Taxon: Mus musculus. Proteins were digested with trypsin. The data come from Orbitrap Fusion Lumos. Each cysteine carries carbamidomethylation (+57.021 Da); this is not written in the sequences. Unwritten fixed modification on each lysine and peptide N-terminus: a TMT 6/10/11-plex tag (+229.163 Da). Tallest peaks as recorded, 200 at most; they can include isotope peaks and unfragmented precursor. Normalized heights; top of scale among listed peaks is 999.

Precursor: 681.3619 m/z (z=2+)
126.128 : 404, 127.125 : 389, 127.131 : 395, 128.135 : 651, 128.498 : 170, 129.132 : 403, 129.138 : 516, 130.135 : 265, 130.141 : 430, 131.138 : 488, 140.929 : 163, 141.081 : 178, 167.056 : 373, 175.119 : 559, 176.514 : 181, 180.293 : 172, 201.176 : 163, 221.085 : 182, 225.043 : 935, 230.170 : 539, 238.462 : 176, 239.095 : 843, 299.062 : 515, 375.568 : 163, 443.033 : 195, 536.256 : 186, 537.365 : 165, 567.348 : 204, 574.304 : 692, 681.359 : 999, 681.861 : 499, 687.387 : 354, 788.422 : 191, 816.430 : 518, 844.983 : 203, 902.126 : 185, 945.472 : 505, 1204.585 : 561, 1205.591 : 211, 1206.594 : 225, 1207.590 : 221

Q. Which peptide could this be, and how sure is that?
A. SQEIEELER (prob. 0.98)

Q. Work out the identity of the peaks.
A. reporter ion (126.128) | reporter ion (127.125) | reporter ion (127.131) | reporter ion (128.135) | reporter ion (129.132) | reporter ion (129.138) | reporter ion (130.135) | reporter ion (130.141) | reporter ion (131.138) | y1+ (175.119) | tag ion (230.170) | b3+ (574.304) | p++ (681.359) | p++ M+1 (681.861) | b4+ (687.387) | y6+ (788.422) | b5+ (816.430) | b6+ (945.472)

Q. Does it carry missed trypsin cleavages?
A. No site was missed.